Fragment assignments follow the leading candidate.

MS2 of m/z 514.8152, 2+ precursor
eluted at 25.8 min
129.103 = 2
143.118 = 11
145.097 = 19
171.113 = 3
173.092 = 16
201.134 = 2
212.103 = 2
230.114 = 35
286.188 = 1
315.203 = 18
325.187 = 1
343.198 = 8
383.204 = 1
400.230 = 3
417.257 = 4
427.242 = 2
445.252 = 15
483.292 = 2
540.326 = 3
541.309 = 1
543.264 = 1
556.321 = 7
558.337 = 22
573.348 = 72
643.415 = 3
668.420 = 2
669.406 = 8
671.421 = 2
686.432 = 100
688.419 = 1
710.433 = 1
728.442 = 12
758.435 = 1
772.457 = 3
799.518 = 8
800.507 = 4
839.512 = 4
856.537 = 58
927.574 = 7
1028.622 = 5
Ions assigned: 129.103 [y1-H2O], 143.118 [int(GI-CO)], 145.097 [a2], 171.113 [int(GI)], 173.092 [b2], 212.103 [b3-H2O], 230.114 [b3], 286.188 [y2-NH3], 315.203 [a4], 325.187 [b4-H2O], 343.198 [b4], 400.230 [y3-NH3], 417.257 [y3], 427.242 [int(GVNR)], 556.321 [y5-NH3], 573.348 [y5], 669.406 [y6-NH3], 686.432 [y6], 799.518 [y7], 839.512 [y8-NH3], 856.537 [y8], 927.574 [y9], 1028.622 [p]
Peptide candidates:
1) TAGIIGVNRK - 0.99
Elemental formula: C44H81N15O13
Calculated monoisotopic mass: 1027.6138 Da
Bond coverage: 6 of 9
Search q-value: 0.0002

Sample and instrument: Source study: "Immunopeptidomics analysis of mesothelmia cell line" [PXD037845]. Organism of origin: Homo sapiens. Peptides analyzed as is, no protease digest. Mass spectrometer used: Orbitrap Fusion.